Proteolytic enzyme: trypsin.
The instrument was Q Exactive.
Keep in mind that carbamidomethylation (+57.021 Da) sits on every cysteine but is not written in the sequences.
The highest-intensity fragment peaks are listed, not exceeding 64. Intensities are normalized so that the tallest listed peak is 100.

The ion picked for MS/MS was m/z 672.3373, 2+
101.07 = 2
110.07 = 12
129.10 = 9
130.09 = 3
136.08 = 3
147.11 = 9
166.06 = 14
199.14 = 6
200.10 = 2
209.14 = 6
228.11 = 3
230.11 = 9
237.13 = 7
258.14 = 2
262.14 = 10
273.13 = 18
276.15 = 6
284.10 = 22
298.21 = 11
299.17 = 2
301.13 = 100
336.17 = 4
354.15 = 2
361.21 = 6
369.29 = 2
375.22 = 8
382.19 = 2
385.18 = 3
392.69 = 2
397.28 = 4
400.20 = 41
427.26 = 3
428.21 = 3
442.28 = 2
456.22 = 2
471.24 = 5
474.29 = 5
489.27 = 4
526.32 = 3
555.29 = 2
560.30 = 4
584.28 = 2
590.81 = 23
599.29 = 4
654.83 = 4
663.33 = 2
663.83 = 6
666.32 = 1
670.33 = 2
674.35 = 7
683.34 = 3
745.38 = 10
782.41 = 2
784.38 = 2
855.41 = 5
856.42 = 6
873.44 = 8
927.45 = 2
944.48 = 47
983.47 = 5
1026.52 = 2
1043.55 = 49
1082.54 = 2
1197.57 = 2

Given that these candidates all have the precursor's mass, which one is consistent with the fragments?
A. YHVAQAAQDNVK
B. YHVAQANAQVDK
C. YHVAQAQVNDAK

The answer is B, YHVAQANAQVDK.

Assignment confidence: 0.99
Fragment annotation: 301.13 b(2)+, 1043.55 y(10)+, 944.48 y(9)+, 400.20 b(3)+, 590.81 y(11)++, 273.13 a(2)+, 110.07 H immonium, 262.14 y(2)+, 745.38 y(7)+, 129.10 y(1)-H2O+, 147.11 y(1)+, 873.44 y(8)+, 674.35 y(6)+, 237.13 int. HV, 856.42 y(8)-NH3+, 361.21 y(3)+, 209.14 int. HV-CO, 471.24 b(4)+, 983.47 b(9)+, 855.41 b(8)+, 599.29 b(5)+, 560.30 y(5)+, 489.27 y(4)+, 130.09 y(1)-NH3+, 136.08 Y immonium, 385.18 int. AQAN, 428.21 b(8)++, 670.33 b(6)+, 927.45 y(9)-NH3+, 1026.52 y(10)-NH3+, 663.33 precursor-H2O++, 784.38 b(7)+, 1197.57 b(11)+, 1082.54 b(10)+, 200.10 int. AQ, 392.69 b(7)++, 101.07 Q immonium, 382.19 b(3)-H2O+, 299.17 int. VAQ